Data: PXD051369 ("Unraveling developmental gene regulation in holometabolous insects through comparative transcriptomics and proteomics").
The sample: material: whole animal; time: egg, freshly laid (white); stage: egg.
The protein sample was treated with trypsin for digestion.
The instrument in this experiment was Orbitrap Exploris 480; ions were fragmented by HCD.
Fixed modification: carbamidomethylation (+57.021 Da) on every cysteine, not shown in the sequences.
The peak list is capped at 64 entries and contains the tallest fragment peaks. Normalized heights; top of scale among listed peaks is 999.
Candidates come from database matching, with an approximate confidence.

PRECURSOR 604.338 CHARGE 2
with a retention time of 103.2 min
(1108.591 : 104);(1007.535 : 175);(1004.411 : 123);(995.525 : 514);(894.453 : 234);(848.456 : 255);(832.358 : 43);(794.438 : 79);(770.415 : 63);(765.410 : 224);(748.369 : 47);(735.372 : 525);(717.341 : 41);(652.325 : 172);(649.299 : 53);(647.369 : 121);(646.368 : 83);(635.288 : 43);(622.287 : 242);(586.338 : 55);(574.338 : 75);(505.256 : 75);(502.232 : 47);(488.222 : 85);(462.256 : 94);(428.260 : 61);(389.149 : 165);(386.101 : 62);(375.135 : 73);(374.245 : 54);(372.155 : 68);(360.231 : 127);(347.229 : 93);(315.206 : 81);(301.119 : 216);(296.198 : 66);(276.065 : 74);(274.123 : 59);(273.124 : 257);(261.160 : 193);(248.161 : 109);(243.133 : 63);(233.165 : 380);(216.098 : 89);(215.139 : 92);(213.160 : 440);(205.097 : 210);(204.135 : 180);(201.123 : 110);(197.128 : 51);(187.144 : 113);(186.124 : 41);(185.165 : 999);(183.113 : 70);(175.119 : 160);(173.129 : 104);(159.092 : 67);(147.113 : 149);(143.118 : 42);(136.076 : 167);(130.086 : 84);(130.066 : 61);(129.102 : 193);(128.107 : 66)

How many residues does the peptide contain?
The peptide has 10 residues.

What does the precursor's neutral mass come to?
1206.661 Da, which is the difference m/z − 1.00728 multiplied by 2.

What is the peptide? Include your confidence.
VIFILCDVTK
Confidence in the match: high

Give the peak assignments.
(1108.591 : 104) [none];(1007.535 : 175) [none];(1004.411 : 123) [none];(995.525 : 514) [y8];(894.453 : 234) [none];(848.456 : 255) [y7];(832.358 : 43) [none];(794.438 : 79) [none];(770.415 : 63) [none];(765.410 : 224) [none];(748.369 : 47) [none];(735.372 : 525) [y6];(717.341 : 41) [none];(652.325 : 172) [none];(649.299 : 53) [none];(647.369 : 121) [none];(646.368 : 83) [none];(635.288 : 43) [none];(622.287 : 242) [y5];(586.338 : 55) [none];(574.338 : 75) [none];(505.256 : 75) [none];(502.232 : 47) [internal-ILCD];(488.222 : 85) [none];(462.256 : 94) [y4];(428.260 : 61) [none];(389.149 : 165) [internal-LCD];(386.101 : 62) [none];(375.135 : 73) [internal-CDV];(374.245 : 54) [internal-IFI];(372.155 : 68) [none];(360.231 : 127) [b3];(347.229 : 93) [y3];(315.206 : 81) [none];(301.119 : 216) [none];(296.198 : 66) [none];(276.065 : 74) [internal-CD];(274.123 : 59) [internal-LC];(273.124 : 257) [none];(261.160 : 193) [internal-IF];(248.161 : 109) [y2];(243.133 : 63) [none];(233.165 : 380) [internal-IF-CO];(216.098 : 89) [none];(215.139 : 92) [none];(213.160 : 440) [b2];(205.097 : 210) [none];(204.135 : 180) [none];(201.123 : 110) [none];(197.128 : 51) [none];(187.144 : 113) [none];(186.124 : 41) [none];(185.165 : 999) [a2];(183.113 : 70) [none];(175.119 : 160) [none];(173.129 : 104) [none];(159.092 : 67) [none];(147.113 : 149) [y1];(143.118 : 42) [none];(136.076 : 167) [none];(130.086 : 84) [y1-NH3];(130.066 : 61) [none];(129.102 : 193) [y1-H2O];(128.107 : 66) [none]
Further peaks fit a co-eluting peptide: VTLELFCGIR, charge 2, m/z 604.33; its peaks: y1 175.12, b2 201.12, y4 505.26, y5 652.33, y6 765.41, y7 894.45, y8 1007.54